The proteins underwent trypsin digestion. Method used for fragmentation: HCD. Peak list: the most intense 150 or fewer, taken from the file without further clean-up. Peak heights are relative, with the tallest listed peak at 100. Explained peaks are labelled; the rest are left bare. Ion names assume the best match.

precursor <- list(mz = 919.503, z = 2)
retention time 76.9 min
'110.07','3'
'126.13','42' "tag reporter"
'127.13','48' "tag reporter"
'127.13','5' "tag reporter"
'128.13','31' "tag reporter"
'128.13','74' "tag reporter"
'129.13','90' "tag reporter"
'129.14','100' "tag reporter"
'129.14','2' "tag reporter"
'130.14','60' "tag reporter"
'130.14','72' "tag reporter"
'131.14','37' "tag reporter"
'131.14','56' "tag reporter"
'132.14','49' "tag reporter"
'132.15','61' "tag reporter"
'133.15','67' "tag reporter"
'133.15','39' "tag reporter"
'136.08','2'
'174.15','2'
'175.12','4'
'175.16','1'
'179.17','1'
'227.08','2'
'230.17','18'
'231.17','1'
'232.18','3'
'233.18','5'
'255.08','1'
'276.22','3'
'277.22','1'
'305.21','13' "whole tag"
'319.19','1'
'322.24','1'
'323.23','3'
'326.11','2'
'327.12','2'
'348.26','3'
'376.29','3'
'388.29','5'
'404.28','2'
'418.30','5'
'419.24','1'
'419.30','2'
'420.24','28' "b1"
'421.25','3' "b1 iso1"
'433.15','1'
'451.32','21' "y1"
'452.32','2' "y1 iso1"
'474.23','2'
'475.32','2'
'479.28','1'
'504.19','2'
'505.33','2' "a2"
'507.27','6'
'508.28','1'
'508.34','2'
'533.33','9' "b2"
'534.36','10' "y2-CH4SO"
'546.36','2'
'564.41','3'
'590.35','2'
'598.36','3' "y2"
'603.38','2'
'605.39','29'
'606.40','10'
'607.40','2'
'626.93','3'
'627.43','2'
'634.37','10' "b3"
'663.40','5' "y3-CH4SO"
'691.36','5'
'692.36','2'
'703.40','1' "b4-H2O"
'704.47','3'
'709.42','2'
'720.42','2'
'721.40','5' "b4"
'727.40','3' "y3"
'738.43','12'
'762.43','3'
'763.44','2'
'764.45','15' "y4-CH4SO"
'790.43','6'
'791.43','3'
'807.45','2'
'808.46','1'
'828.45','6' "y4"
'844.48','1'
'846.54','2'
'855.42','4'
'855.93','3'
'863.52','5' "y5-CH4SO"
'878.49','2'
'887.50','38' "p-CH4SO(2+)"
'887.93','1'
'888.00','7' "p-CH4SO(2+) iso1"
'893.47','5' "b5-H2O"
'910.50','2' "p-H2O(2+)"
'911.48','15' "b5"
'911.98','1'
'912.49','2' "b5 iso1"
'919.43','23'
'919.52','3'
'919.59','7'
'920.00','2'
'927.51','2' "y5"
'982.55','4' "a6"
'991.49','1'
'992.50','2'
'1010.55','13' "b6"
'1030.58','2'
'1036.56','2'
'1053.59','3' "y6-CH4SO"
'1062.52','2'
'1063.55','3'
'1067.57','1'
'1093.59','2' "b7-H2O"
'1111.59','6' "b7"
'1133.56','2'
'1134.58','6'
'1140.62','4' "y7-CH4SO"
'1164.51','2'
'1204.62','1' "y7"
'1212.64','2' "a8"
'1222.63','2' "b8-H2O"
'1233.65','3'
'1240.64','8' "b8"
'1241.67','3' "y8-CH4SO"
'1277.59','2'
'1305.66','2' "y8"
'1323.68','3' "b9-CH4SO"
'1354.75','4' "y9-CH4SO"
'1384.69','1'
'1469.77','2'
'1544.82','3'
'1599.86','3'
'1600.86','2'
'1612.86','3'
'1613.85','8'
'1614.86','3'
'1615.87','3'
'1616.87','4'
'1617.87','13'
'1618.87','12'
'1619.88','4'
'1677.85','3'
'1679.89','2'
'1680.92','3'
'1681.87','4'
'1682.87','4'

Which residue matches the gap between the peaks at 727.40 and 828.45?
The gap is 101.05, which matches threonine (T), residue mass 101.05.

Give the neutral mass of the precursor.
1836.991 Da; that is (m/z − 1.00728) times 2.

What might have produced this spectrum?
(tmtpro)-DLTSW(kyn)VTEM(ox)K(tmtpro) - 90%

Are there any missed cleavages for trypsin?
No.

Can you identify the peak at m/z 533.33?
Peak at m/z 533.33, assigned b2: the first 2 residues (DL), charge 1+.

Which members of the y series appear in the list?
y1, y2, y3, y4, y5, y7 and y8.